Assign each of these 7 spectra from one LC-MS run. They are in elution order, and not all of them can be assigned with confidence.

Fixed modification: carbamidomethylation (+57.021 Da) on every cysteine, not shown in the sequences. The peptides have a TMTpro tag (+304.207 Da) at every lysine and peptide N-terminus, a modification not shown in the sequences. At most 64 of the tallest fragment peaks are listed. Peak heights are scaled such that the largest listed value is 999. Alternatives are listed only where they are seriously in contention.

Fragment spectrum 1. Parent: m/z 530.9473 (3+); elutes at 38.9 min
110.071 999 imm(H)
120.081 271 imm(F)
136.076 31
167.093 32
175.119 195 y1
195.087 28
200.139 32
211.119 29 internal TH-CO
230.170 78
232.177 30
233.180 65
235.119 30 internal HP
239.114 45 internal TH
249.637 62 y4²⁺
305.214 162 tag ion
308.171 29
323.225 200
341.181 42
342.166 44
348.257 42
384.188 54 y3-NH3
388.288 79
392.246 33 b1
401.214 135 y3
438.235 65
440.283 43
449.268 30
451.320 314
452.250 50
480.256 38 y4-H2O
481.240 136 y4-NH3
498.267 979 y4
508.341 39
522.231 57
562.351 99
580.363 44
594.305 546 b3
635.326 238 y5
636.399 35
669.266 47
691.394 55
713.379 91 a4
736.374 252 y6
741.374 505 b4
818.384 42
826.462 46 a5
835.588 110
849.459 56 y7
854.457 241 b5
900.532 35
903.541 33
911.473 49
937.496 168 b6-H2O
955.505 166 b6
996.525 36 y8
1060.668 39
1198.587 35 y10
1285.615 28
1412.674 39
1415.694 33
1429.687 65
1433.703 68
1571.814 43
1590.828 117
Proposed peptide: SSDFLTHPPER at M+1 (confidence 0.99)
PTMs: only the fixed ones | Matched intensity: 71% | Bonds covered: 8 of 10 | Measured neutral mass: 1589.820 Da (M+1 peak)

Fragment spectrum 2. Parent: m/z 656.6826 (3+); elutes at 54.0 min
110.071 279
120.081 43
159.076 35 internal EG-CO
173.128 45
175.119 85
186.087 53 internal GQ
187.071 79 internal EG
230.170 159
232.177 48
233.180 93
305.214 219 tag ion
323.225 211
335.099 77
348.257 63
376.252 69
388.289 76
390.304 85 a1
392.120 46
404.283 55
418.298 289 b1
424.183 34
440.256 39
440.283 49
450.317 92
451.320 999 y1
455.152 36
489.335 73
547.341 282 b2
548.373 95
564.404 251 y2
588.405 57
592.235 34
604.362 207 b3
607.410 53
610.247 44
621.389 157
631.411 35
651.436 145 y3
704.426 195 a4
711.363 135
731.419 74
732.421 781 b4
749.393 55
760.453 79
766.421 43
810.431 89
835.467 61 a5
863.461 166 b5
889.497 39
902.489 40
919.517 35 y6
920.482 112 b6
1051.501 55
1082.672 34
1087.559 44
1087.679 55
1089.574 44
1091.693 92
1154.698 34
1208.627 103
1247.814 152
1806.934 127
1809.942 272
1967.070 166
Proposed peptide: LEGQMGED(-18.01)GNSIK (confidence 0.75) or LEGQMGE(-18.01)DGNSIK (confidence 0.10)
Measured neutral mass: 1967.026 Da

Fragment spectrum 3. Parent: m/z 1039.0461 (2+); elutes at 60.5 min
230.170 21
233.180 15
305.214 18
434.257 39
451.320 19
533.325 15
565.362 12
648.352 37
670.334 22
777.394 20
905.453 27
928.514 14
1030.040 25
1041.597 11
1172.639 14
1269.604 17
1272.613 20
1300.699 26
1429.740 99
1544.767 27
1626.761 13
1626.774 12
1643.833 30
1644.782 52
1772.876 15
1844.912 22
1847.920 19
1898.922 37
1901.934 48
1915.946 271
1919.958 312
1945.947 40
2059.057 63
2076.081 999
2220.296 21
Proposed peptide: no confident match
Measured neutral mass: 2076.078 Da

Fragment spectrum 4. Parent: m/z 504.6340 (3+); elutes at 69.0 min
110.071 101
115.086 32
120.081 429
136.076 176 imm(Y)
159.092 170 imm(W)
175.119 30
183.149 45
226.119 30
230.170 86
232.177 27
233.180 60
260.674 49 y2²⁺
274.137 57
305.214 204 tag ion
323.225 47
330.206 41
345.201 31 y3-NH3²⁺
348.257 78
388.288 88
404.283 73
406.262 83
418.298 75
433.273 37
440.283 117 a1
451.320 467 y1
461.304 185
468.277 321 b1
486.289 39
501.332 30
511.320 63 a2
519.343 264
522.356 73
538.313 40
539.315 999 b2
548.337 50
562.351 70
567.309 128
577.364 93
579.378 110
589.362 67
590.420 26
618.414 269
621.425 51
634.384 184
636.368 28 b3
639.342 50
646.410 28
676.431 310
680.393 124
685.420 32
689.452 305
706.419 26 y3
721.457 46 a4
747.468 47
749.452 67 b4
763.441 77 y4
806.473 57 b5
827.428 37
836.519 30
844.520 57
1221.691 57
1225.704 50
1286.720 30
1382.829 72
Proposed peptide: YAPLGWS(-18.01)K (confidence 0.90)
PTMs: dehydration on S7 | Matched intensity: 40% | Bonds covered: 7 of 7 | Measured neutral mass: 1510.880 Da

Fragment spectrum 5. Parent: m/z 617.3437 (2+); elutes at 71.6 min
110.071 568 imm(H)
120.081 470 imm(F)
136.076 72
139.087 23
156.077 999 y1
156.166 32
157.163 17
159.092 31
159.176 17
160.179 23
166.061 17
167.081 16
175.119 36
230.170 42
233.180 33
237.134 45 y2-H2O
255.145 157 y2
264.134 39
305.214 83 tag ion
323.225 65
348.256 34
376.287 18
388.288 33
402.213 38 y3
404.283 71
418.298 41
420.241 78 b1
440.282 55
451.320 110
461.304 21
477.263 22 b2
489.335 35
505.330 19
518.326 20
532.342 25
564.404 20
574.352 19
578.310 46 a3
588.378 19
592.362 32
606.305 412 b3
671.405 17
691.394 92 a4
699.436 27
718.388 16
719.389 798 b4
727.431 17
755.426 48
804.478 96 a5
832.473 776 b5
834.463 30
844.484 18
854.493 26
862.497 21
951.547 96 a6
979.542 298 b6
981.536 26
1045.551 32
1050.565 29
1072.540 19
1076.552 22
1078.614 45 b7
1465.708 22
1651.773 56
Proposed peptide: DGELLFVH (confidence 0.99)
PTMs: only the fixed ones | Matched intensity: 78% | Bonds covered: 7 of 7 | Measured neutral mass: 1232.673 Da | Peptide ends: one end was not made by the enzyme

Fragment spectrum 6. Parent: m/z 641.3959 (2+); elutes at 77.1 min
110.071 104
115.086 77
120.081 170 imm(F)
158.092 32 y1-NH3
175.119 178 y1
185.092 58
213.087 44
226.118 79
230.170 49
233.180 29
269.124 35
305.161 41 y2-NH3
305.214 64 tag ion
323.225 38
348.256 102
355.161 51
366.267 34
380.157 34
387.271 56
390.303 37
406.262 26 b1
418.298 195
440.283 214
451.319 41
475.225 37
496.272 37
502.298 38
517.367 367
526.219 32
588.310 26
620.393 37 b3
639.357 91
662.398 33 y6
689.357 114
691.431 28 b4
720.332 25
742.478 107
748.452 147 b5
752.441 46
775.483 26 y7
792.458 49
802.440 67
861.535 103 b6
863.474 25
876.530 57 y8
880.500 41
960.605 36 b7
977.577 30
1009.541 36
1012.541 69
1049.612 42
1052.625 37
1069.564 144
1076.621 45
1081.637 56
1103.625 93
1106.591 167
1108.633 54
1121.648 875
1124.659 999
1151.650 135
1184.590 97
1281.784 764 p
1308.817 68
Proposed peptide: TTIAGLVFR (confidence 0.90)
PTMs: only the fixed ones | Matched intensity: 25% | Bonds covered: 8 of 8 | Measured neutral mass: 1280.777 Da | Peptide ends: one end was not made by the enzyme

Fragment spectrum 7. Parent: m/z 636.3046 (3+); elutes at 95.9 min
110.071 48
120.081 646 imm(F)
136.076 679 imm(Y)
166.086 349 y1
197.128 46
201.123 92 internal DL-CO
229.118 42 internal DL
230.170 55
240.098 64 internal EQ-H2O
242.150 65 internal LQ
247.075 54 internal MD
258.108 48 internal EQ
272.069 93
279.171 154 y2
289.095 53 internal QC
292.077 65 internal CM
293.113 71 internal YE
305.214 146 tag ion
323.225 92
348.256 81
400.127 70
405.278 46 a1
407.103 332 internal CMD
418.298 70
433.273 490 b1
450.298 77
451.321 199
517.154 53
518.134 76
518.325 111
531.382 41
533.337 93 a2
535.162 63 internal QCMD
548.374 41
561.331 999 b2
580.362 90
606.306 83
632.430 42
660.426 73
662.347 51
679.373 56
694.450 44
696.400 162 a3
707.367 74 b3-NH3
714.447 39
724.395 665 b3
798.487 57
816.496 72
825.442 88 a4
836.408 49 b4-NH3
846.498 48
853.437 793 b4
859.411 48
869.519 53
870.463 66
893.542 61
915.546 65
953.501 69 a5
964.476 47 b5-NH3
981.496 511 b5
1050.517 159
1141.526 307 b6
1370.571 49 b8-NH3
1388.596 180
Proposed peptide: QQYEQCMDLQLF (confidence 0.99)
PTMs: only the fixed ones | Matched intensity: 75% | Bonds covered: 8 of 11 | Measured neutral mass: 1905.892 Da | Peptide ends: one end was not made by the enzyme

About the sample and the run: Derived from Rattus norvegicus. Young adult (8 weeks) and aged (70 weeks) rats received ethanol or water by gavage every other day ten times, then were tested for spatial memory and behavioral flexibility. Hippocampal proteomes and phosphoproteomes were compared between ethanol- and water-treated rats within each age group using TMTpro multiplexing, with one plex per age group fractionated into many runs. Experimental condition: material: hippocampus; time: aged (70 weeks old at start); tmt mix: ethanol gavage and water gavage rats; fraction: 19. For digestion, trypsin was used. Instrument for these spectra: Q Exactive HF.